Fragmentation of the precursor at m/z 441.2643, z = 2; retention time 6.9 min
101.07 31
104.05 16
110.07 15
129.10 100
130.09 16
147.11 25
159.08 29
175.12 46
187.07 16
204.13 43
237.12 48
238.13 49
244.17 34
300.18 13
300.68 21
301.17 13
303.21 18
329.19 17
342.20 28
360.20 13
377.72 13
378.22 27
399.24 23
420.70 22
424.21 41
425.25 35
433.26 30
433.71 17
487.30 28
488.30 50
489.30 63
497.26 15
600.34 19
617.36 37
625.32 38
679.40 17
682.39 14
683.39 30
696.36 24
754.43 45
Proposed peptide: KAHELVGK [probable, 90%]
Modified residues: none; Chemical formula: C39H68N12O11; Bond coverage: 3 of 7; Taxon: Akkermansia muciniphila; Precursor neutral mass: 880.514 Da; Order not fixed by the main ion series: K1-A2, H3-V6
Annotation: 147.11 y1, 204.13 y2, 682.39 y6, 129.10 y1-H2O, 130.09 y1-NH3, 110.07 H immonium

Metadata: Sample: Akkermansia muciniphila ATCC BAA-835. Conditions of this sample: strain: MucT (ATCC BAA-835); material: cells; medium: basal medium; treatment: vehicle control; time: 12 h. The sample was digested using trypsin. For these measurements the instrument was Orbitrap Exploris 480 and fragmentation was done by HCD.